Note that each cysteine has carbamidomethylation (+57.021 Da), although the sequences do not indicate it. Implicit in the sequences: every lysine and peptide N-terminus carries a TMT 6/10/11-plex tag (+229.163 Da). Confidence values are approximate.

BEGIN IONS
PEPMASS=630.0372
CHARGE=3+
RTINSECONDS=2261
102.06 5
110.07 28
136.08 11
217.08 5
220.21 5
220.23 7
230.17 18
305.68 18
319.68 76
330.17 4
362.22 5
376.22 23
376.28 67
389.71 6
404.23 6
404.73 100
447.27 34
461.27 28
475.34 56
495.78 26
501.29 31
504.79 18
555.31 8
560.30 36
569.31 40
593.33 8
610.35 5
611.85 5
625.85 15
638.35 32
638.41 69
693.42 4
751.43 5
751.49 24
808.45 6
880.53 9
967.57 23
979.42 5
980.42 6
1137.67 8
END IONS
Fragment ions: 376.28 y1, 475.34 y2, 638.41 y3, 751.49 y4, 880.53 y5, 967.57 y6, 1137.67 y8, 501.29 b3, 638.35 b4, 319.68 b4^2, 751.43 b5, 376.22 b5^2, 808.45 b6, 404.73 b6^2, 461.27 b7^2, 504.79 b8^2, 569.31 b9^2, 625.85 b10^2, 495.78 b8-18^2, 560.30 b9-18^2, 610.35 a4, 217.08 int(SE), 330.17 int(ISE), 102.06 imm. E, 110.07 imm. H, 136.08 imm. Y, 230.17 intact tag
Putative peptide: EAAHLGISEIYVK
Est. probability: 99%
Could also be: none
Elemental formula: C81[13C]8H144N18[15N]2O24; Intensity explained: 87%; Backbone bonds with an ion: 10 of 12; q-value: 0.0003; Species: Oceanidesulfovibrio marinus; Neutral mass: 1887.090 Da; Order not shown by the fragments: E1-A3

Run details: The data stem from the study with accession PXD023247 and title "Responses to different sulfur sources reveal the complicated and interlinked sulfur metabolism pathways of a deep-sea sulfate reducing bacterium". Organism: Oceanidesulfovibrio marinus. Sample details: run type: fraction series; strain: CS1; material: cells. Peptides were produced with trypsin as the protease. These are HCD spectra acquired on Q Exactive Plus.